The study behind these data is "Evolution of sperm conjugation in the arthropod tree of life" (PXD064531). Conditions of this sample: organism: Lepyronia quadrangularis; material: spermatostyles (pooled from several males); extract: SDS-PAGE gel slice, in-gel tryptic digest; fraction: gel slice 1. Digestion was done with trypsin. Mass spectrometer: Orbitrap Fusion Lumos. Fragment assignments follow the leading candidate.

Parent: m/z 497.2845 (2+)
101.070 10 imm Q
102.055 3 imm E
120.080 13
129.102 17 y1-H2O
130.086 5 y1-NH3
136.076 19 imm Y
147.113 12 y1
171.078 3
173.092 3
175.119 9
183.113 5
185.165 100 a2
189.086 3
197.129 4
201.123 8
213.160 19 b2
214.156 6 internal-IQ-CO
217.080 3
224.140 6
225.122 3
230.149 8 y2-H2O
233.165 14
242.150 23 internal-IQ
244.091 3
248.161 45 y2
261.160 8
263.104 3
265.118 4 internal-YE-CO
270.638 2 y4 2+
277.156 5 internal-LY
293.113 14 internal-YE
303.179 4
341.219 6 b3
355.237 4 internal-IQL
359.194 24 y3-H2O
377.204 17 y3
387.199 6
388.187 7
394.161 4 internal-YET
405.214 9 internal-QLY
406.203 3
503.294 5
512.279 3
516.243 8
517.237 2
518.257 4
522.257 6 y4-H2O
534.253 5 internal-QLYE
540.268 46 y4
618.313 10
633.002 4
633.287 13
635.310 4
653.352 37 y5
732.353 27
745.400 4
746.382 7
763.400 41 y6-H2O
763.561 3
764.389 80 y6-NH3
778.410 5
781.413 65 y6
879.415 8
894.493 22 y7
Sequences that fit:
#1 VIQLYETK [99%]
Molecular formula: C46H76N10O14
Calculated mass: 992.5542 Da
Precursor error: +0.2 ppm
Intensity explained: 75%
Backbone bonds with an ion: 7 of 7
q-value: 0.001
Neutral mass: 992.554 Da